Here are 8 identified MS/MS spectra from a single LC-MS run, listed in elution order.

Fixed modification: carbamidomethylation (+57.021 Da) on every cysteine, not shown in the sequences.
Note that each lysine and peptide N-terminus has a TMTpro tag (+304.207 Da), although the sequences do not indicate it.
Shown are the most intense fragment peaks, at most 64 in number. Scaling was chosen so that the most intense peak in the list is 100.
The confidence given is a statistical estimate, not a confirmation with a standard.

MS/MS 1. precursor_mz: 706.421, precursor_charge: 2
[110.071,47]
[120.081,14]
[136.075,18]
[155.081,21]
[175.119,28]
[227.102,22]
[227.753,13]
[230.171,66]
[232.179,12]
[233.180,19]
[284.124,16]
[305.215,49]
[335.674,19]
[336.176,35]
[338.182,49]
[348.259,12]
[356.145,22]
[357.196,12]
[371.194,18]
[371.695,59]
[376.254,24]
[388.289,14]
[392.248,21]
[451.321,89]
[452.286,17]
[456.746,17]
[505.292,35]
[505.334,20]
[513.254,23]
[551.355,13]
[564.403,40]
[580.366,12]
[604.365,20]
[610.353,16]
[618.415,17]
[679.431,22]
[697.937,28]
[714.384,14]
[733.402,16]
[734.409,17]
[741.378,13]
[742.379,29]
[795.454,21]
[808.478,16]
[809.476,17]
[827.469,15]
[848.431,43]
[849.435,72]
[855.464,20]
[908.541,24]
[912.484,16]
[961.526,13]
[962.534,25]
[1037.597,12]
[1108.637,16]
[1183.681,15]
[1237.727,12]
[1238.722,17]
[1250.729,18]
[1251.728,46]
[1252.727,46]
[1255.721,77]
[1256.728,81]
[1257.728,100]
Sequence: AEVEDLK - 0.99
Monoisotopic mass: 1410.8215 Da; Protein match: Centrosomal protein of 290 kDa (CEP290, O15078); Species: Homo sapiens; Measured neutral mass: 1410.827 Da
Peak annotations:
| m/z | ion |
|---|---|
| 451.321 | y1+ |
| 305.215 | whole tag |
| 848.431 | b5+ |
| 564.403 | y2+ |
| 505.292 | b2+ |
| 376.254 | b1+ |
| 679.431 | y3+ |
| 604.365 | b3+ |
| 809.476 | y4+ M+1 |
| 808.478 | y4+ |
| 733.402 | b4+ |
| 961.526 | b6+ |
| 348.259 | a1+ |

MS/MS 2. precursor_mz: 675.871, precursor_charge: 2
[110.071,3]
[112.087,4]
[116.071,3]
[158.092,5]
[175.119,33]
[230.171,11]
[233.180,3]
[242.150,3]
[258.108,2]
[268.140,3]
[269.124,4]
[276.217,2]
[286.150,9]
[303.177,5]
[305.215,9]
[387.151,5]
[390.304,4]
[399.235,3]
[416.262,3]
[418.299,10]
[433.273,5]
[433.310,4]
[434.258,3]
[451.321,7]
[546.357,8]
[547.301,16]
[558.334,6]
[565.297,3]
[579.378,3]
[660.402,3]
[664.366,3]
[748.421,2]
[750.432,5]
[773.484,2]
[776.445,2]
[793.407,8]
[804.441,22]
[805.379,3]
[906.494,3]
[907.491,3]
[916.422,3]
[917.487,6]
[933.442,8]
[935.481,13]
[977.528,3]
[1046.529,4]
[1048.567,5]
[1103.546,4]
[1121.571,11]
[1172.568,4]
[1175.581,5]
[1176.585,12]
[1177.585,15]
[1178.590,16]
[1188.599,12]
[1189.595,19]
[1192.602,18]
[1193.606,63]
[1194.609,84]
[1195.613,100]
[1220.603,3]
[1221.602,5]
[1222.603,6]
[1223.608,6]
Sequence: EMVELAAQR - 0.90
Monoisotopic mass: 1349.7298 Da; Protein match: Cleavage and polyadenylation specificity factor subunit 3 (CPSF3, Q9UKF6); Species: Homo sapiens; Measured neutral mass: 1349.727 Da
Peak annotations:
| m/z | ion |
|---|---|
| 175.119 | y1+ |
| 286.150 | y2-NH3+ |
| 305.215 | whole tag |
| 793.407 | b4+ |
| 558.334 | y5+ |
| 917.487 | y8+ |
| 158.092 | y1-NH3+ |
| 303.177 | y2+ |
| 1048.567 | b7+ |
| 112.087 | R-NH3 immonium |
| 664.366 | b3+ |
| 977.528 | b6+ |
| 434.258 | b1+ |
| 907.491 | b5+ M+1 |
| 565.297 | b2+ |
| 906.494 | b5+ |
Another precursor seems to contribute: LQEEMLQR (2+), giving y3+ 416.262, b2+ 546.357, y4+ 547.301, b4+ 804.441, y7+ 933.442, b5+ 935.481

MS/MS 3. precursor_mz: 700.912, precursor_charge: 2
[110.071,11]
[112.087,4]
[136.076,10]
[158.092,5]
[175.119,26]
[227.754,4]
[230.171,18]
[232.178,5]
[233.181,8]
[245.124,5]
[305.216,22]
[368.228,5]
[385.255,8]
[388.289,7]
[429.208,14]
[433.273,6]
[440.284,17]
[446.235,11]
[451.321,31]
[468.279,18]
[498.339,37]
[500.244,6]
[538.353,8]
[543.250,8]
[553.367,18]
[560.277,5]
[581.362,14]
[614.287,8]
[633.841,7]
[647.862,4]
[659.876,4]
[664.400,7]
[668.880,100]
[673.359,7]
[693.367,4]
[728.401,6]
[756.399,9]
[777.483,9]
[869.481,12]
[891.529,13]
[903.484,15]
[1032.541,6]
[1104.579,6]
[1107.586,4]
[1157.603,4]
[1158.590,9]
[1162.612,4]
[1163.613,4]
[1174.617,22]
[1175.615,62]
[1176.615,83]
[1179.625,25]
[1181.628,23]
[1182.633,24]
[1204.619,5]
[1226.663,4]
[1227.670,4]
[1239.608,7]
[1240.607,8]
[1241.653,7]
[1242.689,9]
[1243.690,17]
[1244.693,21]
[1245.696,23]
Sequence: QQQVDIPLR - 0.90
Monoisotopic mass: 1399.8108 Da; Protein match: Insulin-like growth factor 2 mRNA-binding protein 1 (IGF2BP1, Q9NZI8); Species: Homo sapiens; Measured neutral mass: 1399.809 Da
Peak annotations:
| m/z | ion |
|---|---|
| 498.339 | y4+ |
| 175.119 | y1+ |
| 305.216 | whole tag |
| 903.484 | b5+ |
| 385.255 | y3+ |
| 433.273 | b1+ |
| 158.092 | y1-NH3+ |
| 368.228 | y3-NH3+ |
| 112.087 | R-NH3 immonium |

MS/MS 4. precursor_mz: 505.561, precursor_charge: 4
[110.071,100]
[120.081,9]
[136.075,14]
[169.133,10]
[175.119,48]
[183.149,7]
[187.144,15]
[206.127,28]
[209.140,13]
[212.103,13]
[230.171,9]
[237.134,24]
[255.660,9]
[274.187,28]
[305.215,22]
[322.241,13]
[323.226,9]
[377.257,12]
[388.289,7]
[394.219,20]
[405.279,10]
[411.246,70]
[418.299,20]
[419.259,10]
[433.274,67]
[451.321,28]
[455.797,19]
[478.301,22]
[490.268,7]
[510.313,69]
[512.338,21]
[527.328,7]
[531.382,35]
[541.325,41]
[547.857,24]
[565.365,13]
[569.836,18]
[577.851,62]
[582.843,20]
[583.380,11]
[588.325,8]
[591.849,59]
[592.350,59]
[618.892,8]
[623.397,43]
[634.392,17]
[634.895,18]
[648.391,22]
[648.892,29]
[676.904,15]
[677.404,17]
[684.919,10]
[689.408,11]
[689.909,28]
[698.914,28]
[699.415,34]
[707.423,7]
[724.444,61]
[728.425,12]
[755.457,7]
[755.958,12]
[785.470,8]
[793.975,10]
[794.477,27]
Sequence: QPLARPNTLTLVHVR - 0.99
Monoisotopic mass: 2018.2074 Da; Protein match: Nuclear pore complex protein Nup155 (NUP155, O75694); Species: Homo sapiens; Measured neutral mass: 2018.215 Da
Peak annotations:
| m/z | ion |
|---|---|
| 110.071 | H immonium |
| 411.246 | y3+ |
| 510.313 | y4+ |
| 433.274 | b1+ |
| 724.444 | y6+ |
| 592.350 | b8++ M+1 |
| 591.849 | b8++ |
| 175.119 | y1+ |
| 623.397 | y5+ |
| 541.325 | b7++ |
| 699.415 | b10++ M+1 |
| 648.892 | b9++ M+1 |
| 698.914 | b10++ |
| 689.909 | b10-H2O++ |
| 206.127 | y3++ |
| 274.187 | y2+ |
| 237.134 | int VH |
| 305.215 | whole tag |
| 648.391 | b9++ |
| 394.219 | y3-NH3+ |
| 582.843 | b8-H2O++ |
| 212.103 | int PN |
| 209.140 | int VH-CO |
| 755.958 | b11++ M+1 |
| 793.975 | y14++ |
| 405.279 | a1+ |
| 255.660 | y4++ |
| 785.470 | y14-NH3++ |
| 755.457 | b11++ |
| 707.423 | y6-NH3+ |

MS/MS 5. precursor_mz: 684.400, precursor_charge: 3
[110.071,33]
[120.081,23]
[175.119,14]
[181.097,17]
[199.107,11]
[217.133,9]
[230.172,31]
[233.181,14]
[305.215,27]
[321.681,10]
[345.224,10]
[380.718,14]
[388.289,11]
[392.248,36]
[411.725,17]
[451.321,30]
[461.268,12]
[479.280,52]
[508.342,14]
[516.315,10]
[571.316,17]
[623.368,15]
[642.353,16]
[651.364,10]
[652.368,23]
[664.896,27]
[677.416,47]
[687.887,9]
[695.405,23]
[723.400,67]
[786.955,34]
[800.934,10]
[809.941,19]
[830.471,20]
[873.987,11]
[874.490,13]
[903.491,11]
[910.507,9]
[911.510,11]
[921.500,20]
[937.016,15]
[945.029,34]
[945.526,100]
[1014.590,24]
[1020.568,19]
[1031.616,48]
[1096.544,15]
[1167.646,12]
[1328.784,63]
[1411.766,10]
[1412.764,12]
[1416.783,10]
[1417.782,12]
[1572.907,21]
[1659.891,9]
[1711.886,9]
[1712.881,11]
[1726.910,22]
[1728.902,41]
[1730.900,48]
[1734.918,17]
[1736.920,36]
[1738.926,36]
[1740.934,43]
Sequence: SSPFPTVPTRPEK - 0.99
Monoisotopic mass: 2050.1708 Da; Protein match: GATA zinc finger domain-containing protein 1 (GATAD1, Q8WUU5); Species: Homo sapiens; Measured neutral mass: 2050.178 Da
Peak annotations:
| m/z | ion |
|---|---|
| 723.400 | b4+ |
| 1328.784 | y9+ |
| 479.280 | b2+ |
| 1031.616 | y6+ |
| 677.416 | y3+ |
| 392.248 | b1+ |
| 786.955 | y11++ |
| 451.321 | y1+ |
| 664.896 | y9++ |
| 305.215 | whole tag |
| 1014.590 | y6-NH3+ |
| 695.405 | a4+ |
| 120.081 | F immonium |
| 1572.907 | y11+ |
| 921.500 | b6+ |
| 830.471 | y12++ |
| 1020.568 | b7+ |
| 461.268 | b2-H2O+ |
| 903.491 | b6-H2O+ |
| 800.934 | b12++ |
| 516.315 | y6++ |
| 687.887 | b10++ |

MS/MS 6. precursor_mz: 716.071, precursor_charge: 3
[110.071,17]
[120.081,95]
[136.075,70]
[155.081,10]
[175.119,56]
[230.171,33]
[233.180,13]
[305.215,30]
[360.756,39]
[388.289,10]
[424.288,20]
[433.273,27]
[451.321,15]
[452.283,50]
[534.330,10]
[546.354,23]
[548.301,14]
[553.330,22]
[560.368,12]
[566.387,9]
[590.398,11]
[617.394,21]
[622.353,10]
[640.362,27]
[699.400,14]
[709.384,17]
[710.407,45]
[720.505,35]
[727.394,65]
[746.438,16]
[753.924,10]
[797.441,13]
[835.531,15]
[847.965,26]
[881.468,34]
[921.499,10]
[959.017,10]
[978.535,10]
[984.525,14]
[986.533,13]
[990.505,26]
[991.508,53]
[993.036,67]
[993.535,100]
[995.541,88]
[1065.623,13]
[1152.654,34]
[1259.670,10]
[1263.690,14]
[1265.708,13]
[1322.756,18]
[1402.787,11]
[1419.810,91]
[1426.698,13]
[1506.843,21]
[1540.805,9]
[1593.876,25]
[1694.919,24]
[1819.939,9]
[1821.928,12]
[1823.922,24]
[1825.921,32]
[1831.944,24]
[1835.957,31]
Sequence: FTSSPGLSTEDLKR - 0.99
Monoisotopic mass: 2145.1927 Da; Protein match: Peripheral plasma membrane protein CASK (CASK, O14936); Species: Homo sapiens; Measured neutral mass: 2145.191 Da
Peak annotations:
| m/z | ion |
|---|---|
| 120.081 | F immonium |
| 1419.810 | y10+ |
| 727.394 | b4+ |
| 175.119 | y1+ |
| 452.283 | b1+ |
| 710.407 | y10++ |
| 360.756 | y3++ |
| 720.505 | y3+ |
| 1152.654 | y7+ |
| 881.468 | b6+ |
| 305.215 | whole tag |
| 640.362 | b3+ |
| 847.965 | y13++ |
| 1593.876 | y12+ |
| 1694.919 | y13+ |
| 553.330 | b2+ |
| 1506.843 | y11+ |
| 424.288 | a1+ |
| 1322.756 | y9+ |
| 709.384 | b4-H2O+ |
| 835.531 | y4+ |
| 699.400 | a4+ |
| 1065.623 | y6+ |
| 1426.698 | b11+ |
| 797.441 | y12++ |
| 590.398 | y2-NH3+ |
| 1402.787 | y10-NH3+ |
| 622.353 | b3-H2O+ |
| 753.924 | y11++ |
| 155.081 | int PG |

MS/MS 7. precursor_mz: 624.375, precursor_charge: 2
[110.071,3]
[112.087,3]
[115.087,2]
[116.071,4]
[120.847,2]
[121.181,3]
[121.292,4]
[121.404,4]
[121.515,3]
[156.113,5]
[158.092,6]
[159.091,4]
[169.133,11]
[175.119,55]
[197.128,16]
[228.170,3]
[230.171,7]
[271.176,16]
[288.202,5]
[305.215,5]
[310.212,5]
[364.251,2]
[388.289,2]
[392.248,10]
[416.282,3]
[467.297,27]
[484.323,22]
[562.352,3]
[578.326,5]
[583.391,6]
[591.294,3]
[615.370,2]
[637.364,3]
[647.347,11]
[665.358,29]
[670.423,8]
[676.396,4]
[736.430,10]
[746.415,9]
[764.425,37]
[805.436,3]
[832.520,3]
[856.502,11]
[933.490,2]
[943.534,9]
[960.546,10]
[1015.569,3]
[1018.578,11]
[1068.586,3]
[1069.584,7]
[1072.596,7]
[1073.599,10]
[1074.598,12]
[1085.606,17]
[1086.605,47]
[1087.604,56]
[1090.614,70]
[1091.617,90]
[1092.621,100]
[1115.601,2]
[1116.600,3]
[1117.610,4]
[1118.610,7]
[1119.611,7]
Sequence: SWSVPVIR - 0.99
Monoisotopic mass: 1246.7358 Da; Measured neutral mass: 1246.735 Da
Peak annotations:
| m/z | ion |
|---|---|
| 175.119 | y1+ |
| 764.425 | b4+ |
| 665.358 | b3+ |
| 467.297 | y4-NH3+ |
| 484.323 | y4+ |
| 271.176 | y2-NH3+ |
| 647.347 | b3-H2O+ |
| 856.502 | y7+ |
| 392.248 | b1+ |
| 960.546 | b6+ |
| 736.430 | a4+ |
| 746.415 | b4-H2O+ |
| 670.423 | y6+ |
| 583.391 | y5+ |
| 158.092 | y1-NH3+ |
| 288.202 | y2+ |
| 310.212 | int PVI |
| 578.326 | b2+ |
| 305.215 | whole tag |
| 159.091 | W immonium |
| 112.087 | R-NH3 immonium |
| 637.364 | a3+ |
| 615.370 | prec-H2O++ |
| 364.251 | a1+ |

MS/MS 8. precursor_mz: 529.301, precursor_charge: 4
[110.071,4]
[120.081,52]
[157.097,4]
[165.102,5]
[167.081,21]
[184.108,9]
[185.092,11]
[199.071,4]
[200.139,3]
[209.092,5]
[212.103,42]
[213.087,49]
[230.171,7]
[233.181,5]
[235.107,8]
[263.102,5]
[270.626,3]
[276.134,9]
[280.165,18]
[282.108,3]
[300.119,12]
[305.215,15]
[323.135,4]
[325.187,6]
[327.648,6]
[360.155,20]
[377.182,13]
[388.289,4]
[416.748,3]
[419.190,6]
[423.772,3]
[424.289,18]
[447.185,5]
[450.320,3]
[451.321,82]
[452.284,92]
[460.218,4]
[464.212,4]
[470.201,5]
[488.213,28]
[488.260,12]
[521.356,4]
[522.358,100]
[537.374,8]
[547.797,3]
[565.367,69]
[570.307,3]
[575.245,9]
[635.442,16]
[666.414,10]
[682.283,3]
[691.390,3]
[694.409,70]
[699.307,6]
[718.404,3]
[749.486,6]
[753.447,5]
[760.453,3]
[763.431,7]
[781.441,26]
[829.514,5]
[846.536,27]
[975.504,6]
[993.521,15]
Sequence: FLESPDFQPNIAK - 0.99
Monoisotopic mass: 2113.1705 Da; Measured neutral mass: 2113.175 Da
Peak annotations:
| m/z | ion |
|---|---|
| 522.358 | y2+ |
| 452.284 | b1+ |
| 451.321 | y1+ |
| 694.409 | b3+ |
| 565.367 | b2+ |
| 120.081 | F immonium |
| 213.087 | int PD |
| 212.103 | int PN |
| 488.213 | int PDFQ |
| 846.536 | y5+ |
| 781.441 | b4+ |
| 167.081 | int SP-H2O |
| 360.155 | int PDF |
| 424.289 | a1+ |
| 635.442 | y3+ |
| 993.521 | b6+ |
| 305.215 | whole tag |
| 300.119 | int SPD |
| 185.092 | int SP |
| 666.414 | a3+ |
| 184.108 | int PN-CO |
| 276.134 | int FQ |
| 537.374 | a2+ |
| 235.107 | int DF-CO |
| 763.431 | b4-H2O+ |
| 975.504 | b6-H2O+ |
| 325.187 | int PNI |
| 699.307 | int PDFQPN |
| 749.486 | y4+ |
| 753.447 | a4+ |
| 263.102 | int DF |
| 447.185 | int SPDF |
| 829.514 | y5-NH3+ |
| 157.097 | int SP-CO |
| 423.772 | y5++ |
| 282.108 | int SPD-H2O |

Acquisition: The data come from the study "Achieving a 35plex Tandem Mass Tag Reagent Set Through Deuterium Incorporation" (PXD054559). The sample material stems from Homo sapiens. Conditions of this sample: material: cells. Protease used: trypsin. Fragmentation: HCD.